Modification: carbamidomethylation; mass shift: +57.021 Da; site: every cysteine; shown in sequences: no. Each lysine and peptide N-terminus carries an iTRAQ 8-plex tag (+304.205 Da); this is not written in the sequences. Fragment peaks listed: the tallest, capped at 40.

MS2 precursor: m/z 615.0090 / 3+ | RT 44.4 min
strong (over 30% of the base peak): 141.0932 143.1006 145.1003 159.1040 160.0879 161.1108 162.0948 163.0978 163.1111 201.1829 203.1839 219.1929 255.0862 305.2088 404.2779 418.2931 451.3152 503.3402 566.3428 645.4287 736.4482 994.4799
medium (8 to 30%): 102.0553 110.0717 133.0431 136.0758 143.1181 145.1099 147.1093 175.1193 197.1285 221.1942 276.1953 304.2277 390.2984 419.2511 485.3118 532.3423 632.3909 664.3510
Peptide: VVQ[+0.9840]CSDLGLDK [0.99]
Modifications: deamidation on Q3
From protein: Decorin (DCN, P07585)
Protein positions: 64-74
Neutral mass: 1842.005 Da
Order not fixed by the main ion series: C4-D6, G8-L9
Matched peaks: 451.3152 y1; 404.2779 b1; 503.3402 b2; 305.2088 cleaved tag; 566.3428 y2; 994.4799 b6; 736.4482 y4; 632.3909 b3; 133.0431 C(cam) immonium

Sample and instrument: In terms of species, the sample is from Homo sapiens. Sample conditions: material: uterosacral ligament connective tissue. Peptides were produced with trypsin as the protease. Run on Q Exactive.